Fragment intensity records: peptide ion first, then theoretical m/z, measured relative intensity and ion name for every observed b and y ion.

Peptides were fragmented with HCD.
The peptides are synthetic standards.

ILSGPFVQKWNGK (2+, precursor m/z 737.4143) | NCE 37
147.113|698(y1) 204.134|595(y2) 227.175|931(b2) 314.207|94(b3)
318.177|657(y3) 504.257|831(y4) 552.303|582(y9^2) 580.814|356(y10^2)
624.330|560(y11^2) 632.352|1000(y5) 680.872|118(y12^2) 760.410|737(y6)
859.478|888(y7) 1006.547|340(y8) 1103.600|408(y9) 1160.621|272(y10)
1247.653|739(y11)

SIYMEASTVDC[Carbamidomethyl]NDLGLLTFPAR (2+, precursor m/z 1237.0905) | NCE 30
175.119|182(y1) 201.123|176(b2) 343.209|1000(y3) 364.187|469(b3)
490.277|485(y4) 591.325|496(y5) 624.270|96(b5) 695.307|76(b6)
704.409|427(y6) 874.515|375(y8) 987.599|304(y9) 1216.668|154(y11)
1376.699|191(y12) 1491.726|639(y13) 1590.794|189(y14) 1691.842|98(y15)
1778.874|187(y16)

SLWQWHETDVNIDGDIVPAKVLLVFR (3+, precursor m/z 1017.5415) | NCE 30
175.119|73(y1) 201.123|68(b2) 322.187|18(y2) 387.203|67(b3)
421.256|21(y3) 437.797|16(y7^2) 515.261|44(b4) 521.842|268(y9^2)
534.340|34(y4) 571.376|90(y10^2) 592.262|15(b9^2) 627.918|12(y11^2)
641.796|21(b10^2) 647.424|100(y5) 698.818|93(b11^2) 701.341|39(b5)
713.943|45(y13^2) 746.492|116(y6) 755.360|48(b12^2) 771.456|14(y14^2)
838.399|48(b6) 874.587|63(y7) 898.897|57(b15^2) 945.624|43(y8)
967.442|55(b7) 1042.677|1000(y9) 1068.490|36(b8) 1141.746|163(y10)
1175.642|77(y21^2) 1183.517|79(b9) 1254.830|35(y11) 1268.682|34(y22^2)
1282.585|124(b10) 1396.628|92(b11) 1426.878|51(y13) 1541.905|50(y14)

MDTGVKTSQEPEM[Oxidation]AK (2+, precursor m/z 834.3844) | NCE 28
147.113|84(y1) 365.185|92(y3) 504.212|340(b5) 582.782|95(y10^2)
591.281|417(y5) 632.307|131(b6) 711.351|1000(y13^2) 720.323|100(y6)
733.355|125(b7) 935.414|143(y8) 1036.462|403(y9) 1077.488|288(b10)
1164.557|257(y10)

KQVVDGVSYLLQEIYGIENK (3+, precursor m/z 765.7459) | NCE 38
147.113|884(y1) 261.156|1000(y2) 356.229|300(b3) 390.198|481(y3)
455.298|290(b4) 503.282|173(y4) 560.304|981(y5) 570.325|244(b5)
627.346|204(b6) 660.364|241(y11^2) 723.367|657(y6) 726.414|350(b7)
813.446|383(b8) 836.451|353(y7) 965.494|345(y8) 976.510|502(b9)
1089.594|231(b10)

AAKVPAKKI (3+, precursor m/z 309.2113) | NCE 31
132.102|67(y1) 143.081|157(b2) 260.197|771(y2) 271.176|137(b3)
278.694|228(y5^2) 328.229|142(y6^2) 370.245|510(b4) 388.292|398(y3)
392.276|15(y7^2) 427.795|27(y8^2) 459.329|200(y4) 467.298|30(b5)
556.382|1000(y5) 655.450|232(y6)

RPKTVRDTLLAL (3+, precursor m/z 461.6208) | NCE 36
132.102|924(y1) 203.139|376(y2) 369.740|66(b6^2) 427.254|247(b7^2)
477.778|332(b8^2) 534.320|906(b9^2) 590.862|1000(b10^2) 626.380|439(b11^2)
1067.632|75(b9)

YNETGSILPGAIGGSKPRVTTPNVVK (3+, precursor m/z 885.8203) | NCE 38
147.113|384(y1) 173.128|181(y3^2) 230.150|32(y4^2) 246.181|365(y2)
278.114|1000(b2) 345.250|140(y3) 407.156|314(b3) 459.293|29(y4)
508.204|58(b4) 556.345|310(y5) 652.257|51(b6) 657.393|74(y6)
720.420|83(y14^2) 758.441|67(y7) 776.962|78(y15^2) 812.481|55(y16^2)
840.991|70(y17^2) 889.518|776(y18^2) 946.060|149(y19^2) 1110.663|247(y10)
1238.758|48(y11) 1382.811|76(y13) 1439.833|358(y14) 1552.917|125(y15)
1680.976|48(y17) 1778.028|257(y18)

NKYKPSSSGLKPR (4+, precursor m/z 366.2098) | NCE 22
136.074|57(imm. Y) 175.119|65(y1) 243.145|92(b2) 272.172|670(y2)
310.179|553(y9^3) 372.722|103(y7^2) 400.267|92(y3) 406.208|143(b3)
407.231|526(y11^3) 416.238|275(y8^2) 449.930|449(y12^3) 464.764|1000(y9^2)
475.241|115(b9^2) 528.812|102(y10^2) 531.783|164(b10^2)